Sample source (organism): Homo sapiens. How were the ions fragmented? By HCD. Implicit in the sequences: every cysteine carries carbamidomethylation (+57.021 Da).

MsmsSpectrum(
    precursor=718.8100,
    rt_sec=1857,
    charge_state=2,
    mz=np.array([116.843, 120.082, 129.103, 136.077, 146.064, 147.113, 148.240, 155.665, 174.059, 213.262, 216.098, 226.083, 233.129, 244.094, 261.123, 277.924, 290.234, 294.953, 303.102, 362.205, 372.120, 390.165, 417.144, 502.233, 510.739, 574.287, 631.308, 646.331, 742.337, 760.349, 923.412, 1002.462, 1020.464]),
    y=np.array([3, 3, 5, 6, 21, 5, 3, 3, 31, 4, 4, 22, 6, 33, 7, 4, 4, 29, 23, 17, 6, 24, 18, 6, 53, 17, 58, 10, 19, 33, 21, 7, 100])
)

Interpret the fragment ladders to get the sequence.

The precursor has m/z 718.8100 and charge 2+, which gives a neutral mass of 1435.605 Da.

With water plus a proton (19.018) as the starting point, the y ladder from the C-terminus reads:
y1 147.113: +128.095 = K
y3 362.205: +215.092 = a gap that may be N + T, or Q + S (this step gives no order)
y5 574.287: +212.082 = a gap that may be D + P (this step gives no order)
y6 631.308: +57.021 = G
y7 760.349: +129.041 = E
y8 923.412: +163.063 = Y
y9 1020.464: +97.052 = P
Difference between MH+ and the last y ion: 416.15 = residues left unassigned

b series, N-terminal end first, starting from the mass of a proton (1.007):
b1 174.059: +173.052 = M with the terminal +42.01
b2 303.102: +129.043 = E
b3 417.144: +114.042 = N

What the steps support is (ac)-MENPYEG[gap 212.082][gap 215.092]K; they leave the rest open.

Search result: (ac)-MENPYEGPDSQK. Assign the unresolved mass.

PD accounts for the 212.082 gap (calc. 212.080).
SQ accounts for the 215.092 gap (calc. 215.091).
The peptide's calculated mass is 1435.593 Da.

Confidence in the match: 90%
Assigned peaks:
- 147.113: y1
- 362.205: y3
- 574.287: y5
- 631.308: y6
- 760.349: y7
- 923.412: y8
- 1020.464: y9
- 510.739: y9^2
- 174.059: b1
- 303.102: b2
- 417.144: b3
- 129.103: y1-18
- 742.337: y7-18
- 1002.462: y9-18
- 146.064: a1
- 216.098: int. SQ
- 226.083: int. EN-18
- 233.129: int. PY-28
- 244.094: int. EN
- 261.123: int. PY
- 390.165: int. PYE
- 136.077: Imm-Y